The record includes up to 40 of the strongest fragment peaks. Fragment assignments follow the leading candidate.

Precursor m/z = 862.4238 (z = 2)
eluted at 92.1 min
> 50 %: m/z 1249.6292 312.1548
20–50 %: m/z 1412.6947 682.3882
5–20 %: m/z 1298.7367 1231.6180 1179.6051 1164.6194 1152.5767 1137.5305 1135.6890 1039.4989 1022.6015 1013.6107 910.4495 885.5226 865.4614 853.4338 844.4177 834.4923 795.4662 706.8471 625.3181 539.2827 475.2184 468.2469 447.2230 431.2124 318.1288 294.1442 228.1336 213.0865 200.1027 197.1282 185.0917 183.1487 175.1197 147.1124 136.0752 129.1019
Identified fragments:
m/z 1249.6292: y11
m/z 312.1548: b3
m/z 1412.6947: y12
m/z 475.2184: b4
m/z 213.0865: b2
m/z 625.3181: y11^2
m/z 1039.4989: y9
m/z 706.8471: y12^2
m/z 447.2230: a4
m/z 294.1442: b3-18
m/z 129.1019: y1-18
m/z 1152.5767: y10
m/z 185.0917: a2
m/z 197.1282: PV internal
m/z 910.4495: y8
m/z 136.0752: immonium Y
m/z 539.2827: y5
m/z 1231.6180: y11-18
m/z 147.1124: y1
m/z 468.2469: y4
Top candidate: DPVYPIEEELAGTYK
Certainty: near certain
Lower-ranked matches: none
Calculated monoisotopic mass: 1722.8352 Da
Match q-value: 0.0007
Specificity: one end was not made by the enzyme

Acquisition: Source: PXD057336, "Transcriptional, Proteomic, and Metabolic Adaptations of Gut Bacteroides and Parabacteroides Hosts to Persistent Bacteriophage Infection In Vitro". The proteins had been digested by trypsin. Setup: Orbitrap Exploris 480, HCD.